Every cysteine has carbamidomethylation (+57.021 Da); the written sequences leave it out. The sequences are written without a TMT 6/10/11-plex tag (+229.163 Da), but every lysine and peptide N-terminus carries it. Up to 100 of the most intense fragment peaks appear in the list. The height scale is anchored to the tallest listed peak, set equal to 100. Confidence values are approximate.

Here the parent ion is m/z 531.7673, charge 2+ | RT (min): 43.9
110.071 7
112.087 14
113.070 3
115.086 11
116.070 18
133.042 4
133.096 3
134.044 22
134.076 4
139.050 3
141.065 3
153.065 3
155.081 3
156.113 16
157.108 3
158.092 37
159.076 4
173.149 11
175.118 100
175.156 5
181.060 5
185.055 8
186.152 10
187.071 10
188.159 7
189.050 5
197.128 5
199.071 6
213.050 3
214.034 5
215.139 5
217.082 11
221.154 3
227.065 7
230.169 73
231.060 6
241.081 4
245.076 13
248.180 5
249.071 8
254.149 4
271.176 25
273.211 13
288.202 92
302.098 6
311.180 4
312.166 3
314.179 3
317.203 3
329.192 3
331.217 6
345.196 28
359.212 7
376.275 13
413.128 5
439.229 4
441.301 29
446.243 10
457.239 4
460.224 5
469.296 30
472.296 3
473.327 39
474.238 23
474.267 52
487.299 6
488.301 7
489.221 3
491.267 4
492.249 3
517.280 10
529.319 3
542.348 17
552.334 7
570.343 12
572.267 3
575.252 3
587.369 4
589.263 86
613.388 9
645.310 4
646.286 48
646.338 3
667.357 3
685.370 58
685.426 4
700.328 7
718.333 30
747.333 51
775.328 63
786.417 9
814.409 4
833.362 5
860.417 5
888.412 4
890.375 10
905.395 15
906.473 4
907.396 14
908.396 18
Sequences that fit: {"DEN(deam)GELR": 0.99}
Modified residues: deamidation on N3
Chemical formula: C40[13C]4H72N11[15N]O18
Theoretical neutral mass: 1061.5192 Da
Precursor error: +0.8 ppm
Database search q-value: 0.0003
Measured neutral mass: 1061.520 Da
Interpreted peaks:
imm. R-NH3: 112.087
y1-H2O: 157.108
y1-NH3: 158.092
GE-CO internal: 159.076
y1: 175.118
GE internal: 187.071
EN(deam)-CO internal: 217.082
EN(deam)-H2O internal: 227.065
whole tag: 230.169
EN(deam) internal: 245.076
y2-NH3: 271.176
y2: 288.202
EN(deam)G internal: 302.098
a1: 317.203
b1: 345.196
a2: 446.243
y4-NH3: 457.239
b2: 474.238
y4: 474.267
y5-NH3: 572.267
b3: 589.263
b4: 646.286
y6-H2O: 700.328
y6: 718.333
a5: 747.333
b5: 775.328
a6: 860.417
b6: 888.412

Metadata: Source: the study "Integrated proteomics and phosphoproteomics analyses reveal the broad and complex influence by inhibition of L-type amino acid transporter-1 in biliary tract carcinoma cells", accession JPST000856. Biological source: Homo sapiens. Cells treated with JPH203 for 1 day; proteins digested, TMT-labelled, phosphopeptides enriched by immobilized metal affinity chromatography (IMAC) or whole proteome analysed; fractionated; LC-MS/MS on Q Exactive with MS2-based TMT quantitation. Conditions of this sample: strain: KKU-055; material: biliary tract cancer cells; extract: whole proteome. Proteolysis was carried out with trypsin. The data come from Q Exactive.